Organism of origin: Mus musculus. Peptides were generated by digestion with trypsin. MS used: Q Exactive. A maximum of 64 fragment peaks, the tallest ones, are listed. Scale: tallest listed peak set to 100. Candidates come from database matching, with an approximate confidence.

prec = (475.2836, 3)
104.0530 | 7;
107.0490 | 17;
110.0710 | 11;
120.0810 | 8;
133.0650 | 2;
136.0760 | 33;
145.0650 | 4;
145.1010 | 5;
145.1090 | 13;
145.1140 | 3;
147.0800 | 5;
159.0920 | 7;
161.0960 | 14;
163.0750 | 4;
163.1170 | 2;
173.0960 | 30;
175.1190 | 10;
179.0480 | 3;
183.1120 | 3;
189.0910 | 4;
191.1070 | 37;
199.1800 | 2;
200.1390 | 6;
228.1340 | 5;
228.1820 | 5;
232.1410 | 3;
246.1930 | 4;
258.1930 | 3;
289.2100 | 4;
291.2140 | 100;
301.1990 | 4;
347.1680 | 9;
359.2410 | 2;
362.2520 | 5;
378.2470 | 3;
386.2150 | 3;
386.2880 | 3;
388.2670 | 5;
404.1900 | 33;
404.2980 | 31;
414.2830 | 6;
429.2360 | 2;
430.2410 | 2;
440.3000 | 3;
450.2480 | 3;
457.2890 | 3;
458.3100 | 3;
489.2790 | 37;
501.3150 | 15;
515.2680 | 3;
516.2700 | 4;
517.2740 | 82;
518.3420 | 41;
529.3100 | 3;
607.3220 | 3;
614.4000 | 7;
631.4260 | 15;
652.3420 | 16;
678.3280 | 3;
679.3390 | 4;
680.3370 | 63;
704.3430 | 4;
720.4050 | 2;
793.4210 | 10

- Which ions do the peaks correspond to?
  291.21: y1
404.30: y2
518.34: y3
631.43: y4
232.14: b1
347.17: b2
404.19: b3
517.27: b4
680.34: b5
793.42: b6
386.29: y2-H2O
501.32: y3-NH3
614.40: y4-NH3
489.28: a4
652.34: a5
200.14: internal IN-CO
228.13: internal IN
136.08: Imm-Y
145.11: intact tag

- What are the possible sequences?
  [+144.1021]-SDGIYIINLK[+144.1021] - very high, 99%

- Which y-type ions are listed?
  y1, y2, y3 and y4.

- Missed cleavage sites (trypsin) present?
  None were missed.

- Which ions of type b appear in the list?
  b1, b2, b3, b4, b5 and b6.

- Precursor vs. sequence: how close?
  The theoretical m/z is 475.2848, which gives an error of -2.5 ppm.